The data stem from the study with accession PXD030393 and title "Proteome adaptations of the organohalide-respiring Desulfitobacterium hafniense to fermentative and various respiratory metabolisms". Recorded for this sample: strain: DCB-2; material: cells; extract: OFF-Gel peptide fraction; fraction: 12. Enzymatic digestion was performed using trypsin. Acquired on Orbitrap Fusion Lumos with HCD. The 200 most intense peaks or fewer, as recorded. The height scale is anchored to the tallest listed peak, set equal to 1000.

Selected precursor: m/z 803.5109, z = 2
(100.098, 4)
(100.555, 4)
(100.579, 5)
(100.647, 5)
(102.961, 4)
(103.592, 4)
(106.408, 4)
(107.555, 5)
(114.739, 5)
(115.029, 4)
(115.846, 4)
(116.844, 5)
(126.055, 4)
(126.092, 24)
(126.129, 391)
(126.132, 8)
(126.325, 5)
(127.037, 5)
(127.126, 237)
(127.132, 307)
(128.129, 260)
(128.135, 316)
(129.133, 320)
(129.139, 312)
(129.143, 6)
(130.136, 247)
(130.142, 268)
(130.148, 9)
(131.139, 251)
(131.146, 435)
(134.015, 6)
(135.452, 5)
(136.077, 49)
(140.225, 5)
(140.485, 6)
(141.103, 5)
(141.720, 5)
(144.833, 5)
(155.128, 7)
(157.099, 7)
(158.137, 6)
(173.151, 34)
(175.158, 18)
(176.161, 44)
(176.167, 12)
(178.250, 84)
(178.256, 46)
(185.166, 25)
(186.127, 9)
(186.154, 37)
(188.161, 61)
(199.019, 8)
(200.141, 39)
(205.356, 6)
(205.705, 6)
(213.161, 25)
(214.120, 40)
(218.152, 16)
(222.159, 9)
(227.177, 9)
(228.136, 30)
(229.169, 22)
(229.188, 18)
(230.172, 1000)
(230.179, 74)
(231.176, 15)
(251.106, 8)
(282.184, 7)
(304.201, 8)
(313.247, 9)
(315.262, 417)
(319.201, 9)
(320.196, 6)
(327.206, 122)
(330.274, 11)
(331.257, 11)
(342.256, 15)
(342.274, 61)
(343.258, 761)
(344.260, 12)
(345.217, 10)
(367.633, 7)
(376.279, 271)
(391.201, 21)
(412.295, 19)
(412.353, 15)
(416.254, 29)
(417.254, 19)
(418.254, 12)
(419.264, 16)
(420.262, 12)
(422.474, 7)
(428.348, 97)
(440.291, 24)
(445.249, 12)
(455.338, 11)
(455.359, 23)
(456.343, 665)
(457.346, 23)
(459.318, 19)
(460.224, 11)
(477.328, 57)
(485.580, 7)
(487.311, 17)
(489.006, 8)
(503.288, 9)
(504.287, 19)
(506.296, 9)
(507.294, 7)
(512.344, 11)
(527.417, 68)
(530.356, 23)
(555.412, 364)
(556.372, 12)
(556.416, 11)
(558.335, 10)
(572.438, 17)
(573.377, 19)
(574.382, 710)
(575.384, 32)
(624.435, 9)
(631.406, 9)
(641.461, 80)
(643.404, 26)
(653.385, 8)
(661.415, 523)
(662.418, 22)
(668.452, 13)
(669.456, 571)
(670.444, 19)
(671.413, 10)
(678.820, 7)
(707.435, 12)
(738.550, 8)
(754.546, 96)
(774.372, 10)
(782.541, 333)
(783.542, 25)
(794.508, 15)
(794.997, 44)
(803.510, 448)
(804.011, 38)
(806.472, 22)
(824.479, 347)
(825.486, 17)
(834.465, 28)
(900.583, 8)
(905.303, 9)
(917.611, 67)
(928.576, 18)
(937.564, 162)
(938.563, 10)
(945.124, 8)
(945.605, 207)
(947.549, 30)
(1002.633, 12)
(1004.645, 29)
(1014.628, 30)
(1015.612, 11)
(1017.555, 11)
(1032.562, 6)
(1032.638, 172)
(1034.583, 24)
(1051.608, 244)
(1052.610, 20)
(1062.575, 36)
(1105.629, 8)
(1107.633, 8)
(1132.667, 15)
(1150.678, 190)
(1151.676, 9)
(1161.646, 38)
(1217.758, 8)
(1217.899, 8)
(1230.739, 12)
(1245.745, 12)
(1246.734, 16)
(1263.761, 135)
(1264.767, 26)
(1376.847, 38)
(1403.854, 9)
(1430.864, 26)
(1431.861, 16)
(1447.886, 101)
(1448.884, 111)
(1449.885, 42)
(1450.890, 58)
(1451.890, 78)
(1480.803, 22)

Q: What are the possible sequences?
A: [TMT6plex]-IIVNLYSPTK[TMT6plex]
Estimated confidence: 0.99

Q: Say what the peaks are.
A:
230.17: cleaved tag
343.26: b1
574.38: y3
456.34: b2
669.46: b4
661.42: y4
803.51: parent^2+
131.15: tag reporter
315.26: a1
126.13: tag reporter
555.41: b3
824.48: y5
782.54: b5
129.13: tag reporter
128.14: tag reporter
129.14: tag reporter
127.13: tag reporter
376.28: y1
130.14: tag reporter
128.13: tag reporter
131.14: tag reporter
130.14: tag reporter
1051.61: y7
127.13: tag reporter
945.61: b6
1150.68: y8
1032.64: b7
937.56: y6
1263.76: y9
327.21: IVN internal
428.35: a2
754.55: a5
641.46: a4
527.42: a3
917.61: a6
477.33: y2
136.08: immonium Y
795.00: parent-17^2+
214.12: VN internal
200.14: NL-28 internal
804.01: parent^2+ iso1
575.38: y3 iso1
1014.63: b7-18
228.14: NL internal
1004.65: a7
1264.77: y9 iso1
643.40: y4-18
783.54: b5 iso1
213.16: IV internal
185.17: IV-28 internal
1034.58: y7-17
440.29: IVNL internal
457.35: b2 iso1
662.42: y4 iso1
806.47: y5-18
391.20: NLY internal
1052.61: y7 iso1
459.32: y2-18
928.58: b6-17
825.49: y5 iso1
1246.73: y9-17
1132.67: y8-18
794.51: parent-18^2+
231.18: cleaved tag iso1
344.26: b1 iso1
1230.74: b9
556.37: y3-18
1245.75: y9-18
556.42: b3 iso1
1015.61: b7-17
938.56: y6 iso1
1151.68: y8 iso1
186.13: VN-28 internal
130.15: tag reporter
126.13: tag reporter
251.11: YS internal
129.14: tag reporter

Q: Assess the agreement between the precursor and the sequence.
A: The expected m/z is 803.5026, making the error +10.3 ppm.

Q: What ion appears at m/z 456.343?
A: The ion b2 gives the peak at m/z 456.343; it corresponds to the first 2 residues (II), charge 1+.

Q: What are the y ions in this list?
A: y1, y2, y3, y4, y5, y6, y7, y8 and y9.